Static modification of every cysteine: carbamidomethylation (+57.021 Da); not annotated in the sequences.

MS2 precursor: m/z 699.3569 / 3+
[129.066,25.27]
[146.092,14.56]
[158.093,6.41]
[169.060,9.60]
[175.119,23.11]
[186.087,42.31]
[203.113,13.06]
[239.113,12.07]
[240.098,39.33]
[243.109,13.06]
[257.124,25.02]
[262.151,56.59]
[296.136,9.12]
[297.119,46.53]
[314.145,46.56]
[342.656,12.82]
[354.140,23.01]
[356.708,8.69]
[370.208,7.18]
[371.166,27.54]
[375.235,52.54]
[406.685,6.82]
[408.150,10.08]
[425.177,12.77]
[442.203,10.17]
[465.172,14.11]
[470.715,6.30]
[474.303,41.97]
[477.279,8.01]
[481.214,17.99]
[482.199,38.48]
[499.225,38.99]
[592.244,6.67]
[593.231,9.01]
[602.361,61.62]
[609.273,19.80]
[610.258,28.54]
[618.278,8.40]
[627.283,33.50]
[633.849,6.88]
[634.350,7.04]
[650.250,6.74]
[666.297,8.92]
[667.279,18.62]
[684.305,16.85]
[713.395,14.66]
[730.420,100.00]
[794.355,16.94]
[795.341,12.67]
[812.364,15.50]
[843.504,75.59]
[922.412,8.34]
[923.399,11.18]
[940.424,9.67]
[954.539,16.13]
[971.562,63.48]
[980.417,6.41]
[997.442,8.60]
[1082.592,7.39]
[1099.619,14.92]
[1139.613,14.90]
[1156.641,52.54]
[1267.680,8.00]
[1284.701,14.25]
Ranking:
1. QQGGQQGQQGQQLQQVISR (0.99)
PTMs: none; Monoisotopic mass: 2095.0519 Da; Intensity explained: 89%; Cleavages seen: 17 of 18; Protein: (rape) hypothetical protein (DARMORV10_A01P18330.1, A0A816XTY0); Residues: 133-151; Species: Brassica napus; Observed mass: 2095.049 Da; Order not fixed by the main ion series: none
Assignments:
| m/z | ion |
|---|---|
| 158.093 | y1-NH3 |
| 175.119 | y1 |
| 186.087 | internal-QG |
| 239.113 | b2-H2O |
| 240.098 | b2-NH3 |
| 243.109 | internal-QGG |
| 257.124 | b2 |
| 262.151 | y2 |
| 296.136 | b3-H2O |
| 297.119 | b3-NH3 |
| 314.145 | b3 |
| 354.140 | b4-NH3 |
| 356.708 | y6-H2O²⁺ |
| 370.208 | internal-QQL |
| 371.166 | b4 |
| 375.235 | y3 |
| 442.203 | internal-QQGQ |
| 474.303 | y4 |
| 477.279 | y8-H2O²⁺ |
| 481.214 | b5-H2O |
| 482.199 | b5-NH3 |
| 499.225 | b5 |
| 602.361 | y5 |
| 609.273 | b6-H2O |
| 610.258 | b6-NH3 |
| 627.283 | b6 |
| 633.849 | y11-H2O²⁺ |
| 634.350 | y11-H2O²⁺ iso1 |
| 666.297 | b7-H2O |
| 667.279 | b7-NH3 |
| 684.305 | b7 |
| 713.395 | y6-NH3 |
| 730.420 | y6 |
| 794.355 | b8-H2O |
| 795.341 | b8-NH3 |
| 812.364 | b8 |
| 843.504 | y7 |
| 922.412 | b9-H2O |
| 923.399 | b9-NH3 |
| 940.424 | b9 |
| 954.539 | y8-NH3 |
| 971.562 | y8 |
| 980.417 | b10-NH3 |
| 997.442 | b10 |
| 1082.592 | y9-NH3 |
| 1099.619 | y9 |
| 1139.613 | y10-NH3 |
| 1156.641 | y10 |
| 1267.680 | y11-NH3 |
| 1284.701 | y11 |

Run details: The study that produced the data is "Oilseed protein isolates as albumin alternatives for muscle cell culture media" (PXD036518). Experimental condition: organism: Brassica napus; material: rapeseed protein isolate; extract: alkaline extraction, acid precipitation, soluble at pH 7.2, ultrafiltration 3 kDa. Proteolysis was carried out with trypsin. These are HCD spectra acquired on Orbitrap Exploris 480.